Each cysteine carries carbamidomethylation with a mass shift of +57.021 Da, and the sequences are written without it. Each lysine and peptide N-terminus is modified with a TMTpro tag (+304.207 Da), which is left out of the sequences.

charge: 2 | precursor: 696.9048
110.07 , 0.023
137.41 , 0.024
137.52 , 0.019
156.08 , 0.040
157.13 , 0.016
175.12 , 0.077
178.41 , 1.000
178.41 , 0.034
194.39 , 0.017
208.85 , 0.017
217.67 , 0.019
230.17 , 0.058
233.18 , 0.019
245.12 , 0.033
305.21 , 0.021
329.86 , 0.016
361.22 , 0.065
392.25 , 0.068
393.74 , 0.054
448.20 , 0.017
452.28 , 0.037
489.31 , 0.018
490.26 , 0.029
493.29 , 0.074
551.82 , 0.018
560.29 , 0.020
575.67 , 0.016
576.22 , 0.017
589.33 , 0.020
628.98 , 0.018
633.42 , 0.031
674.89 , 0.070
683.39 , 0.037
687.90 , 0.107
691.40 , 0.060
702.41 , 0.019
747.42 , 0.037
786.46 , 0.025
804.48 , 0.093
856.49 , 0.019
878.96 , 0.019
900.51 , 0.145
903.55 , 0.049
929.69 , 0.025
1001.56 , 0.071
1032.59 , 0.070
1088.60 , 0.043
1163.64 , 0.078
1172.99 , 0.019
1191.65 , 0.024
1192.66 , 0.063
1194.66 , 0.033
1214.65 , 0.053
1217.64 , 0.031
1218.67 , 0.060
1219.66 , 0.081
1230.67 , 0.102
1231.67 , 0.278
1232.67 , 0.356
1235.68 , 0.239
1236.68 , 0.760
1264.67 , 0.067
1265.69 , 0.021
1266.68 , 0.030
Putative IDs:
- STPTLVEVSR | secure, 99%
Chemical formula: C54[13C]7H106N14[15N]2O20
Calculated mass: 1391.7945 Da
Mass error: +0.4 ppm
Backbone bonds with an ion: 7 of 9
Termini: one end was not made by the enzyme
Order taken from the database: P3-T4, V8-S9
Annotation: 175.12 (y1), 245.12 (y2-NH3), 305.21 (whole tag), 361.22 (y3), 392.25 (b1), 490.26 (y4), 493.29 (b2), 589.33 (y5), 687.90 (precursor-H2O²⁺), 691.40 (b4), 702.41 (y6), 786.46 (b5-H2O), 804.48 (b5), 900.51 (y8), 903.55 (b6), 1001.56 (y9), 1032.59 (b7)

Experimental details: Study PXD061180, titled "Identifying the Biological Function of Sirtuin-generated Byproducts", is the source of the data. Sample from Homo sapiens. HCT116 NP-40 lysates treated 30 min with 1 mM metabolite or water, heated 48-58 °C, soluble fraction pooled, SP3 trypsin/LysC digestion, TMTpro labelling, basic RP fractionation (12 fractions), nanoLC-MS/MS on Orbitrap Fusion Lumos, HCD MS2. The sample: strain: HCT116; material: cell lysate; extract: soluble fraction after 48-58 °C heat gradient; multiplexed treatments: water control, O-acetyl-ADP-ribose, ADP-ribose, nicotinamide, NAD, AMP (1 mM each). Enzyme: trypsin. Instrument and fragmentation method: Orbitrap Fusion Lumos, HCD.